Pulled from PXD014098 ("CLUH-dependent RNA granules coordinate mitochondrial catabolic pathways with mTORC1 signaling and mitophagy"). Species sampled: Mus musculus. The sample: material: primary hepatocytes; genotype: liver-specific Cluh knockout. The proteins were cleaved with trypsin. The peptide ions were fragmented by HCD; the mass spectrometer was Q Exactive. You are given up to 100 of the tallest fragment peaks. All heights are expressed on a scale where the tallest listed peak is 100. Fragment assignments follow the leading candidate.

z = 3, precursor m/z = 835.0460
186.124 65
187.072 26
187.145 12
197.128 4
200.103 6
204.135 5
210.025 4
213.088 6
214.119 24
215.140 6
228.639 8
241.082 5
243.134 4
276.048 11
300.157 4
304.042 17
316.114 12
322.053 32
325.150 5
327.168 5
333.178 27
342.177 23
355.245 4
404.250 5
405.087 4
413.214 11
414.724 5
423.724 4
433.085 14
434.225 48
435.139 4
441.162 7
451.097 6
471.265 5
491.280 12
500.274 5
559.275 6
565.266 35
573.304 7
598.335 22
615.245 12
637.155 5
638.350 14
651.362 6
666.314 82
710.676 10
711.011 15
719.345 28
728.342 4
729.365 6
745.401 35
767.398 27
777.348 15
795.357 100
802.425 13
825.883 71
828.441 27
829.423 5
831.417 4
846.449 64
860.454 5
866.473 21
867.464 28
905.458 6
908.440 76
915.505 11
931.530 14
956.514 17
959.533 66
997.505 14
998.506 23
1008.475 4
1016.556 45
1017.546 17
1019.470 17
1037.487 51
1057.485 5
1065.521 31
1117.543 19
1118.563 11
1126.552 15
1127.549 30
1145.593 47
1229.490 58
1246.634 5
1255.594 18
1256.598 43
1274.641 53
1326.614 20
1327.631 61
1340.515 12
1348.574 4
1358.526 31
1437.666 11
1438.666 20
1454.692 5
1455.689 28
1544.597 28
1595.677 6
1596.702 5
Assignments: -
Best candidate: no reliable match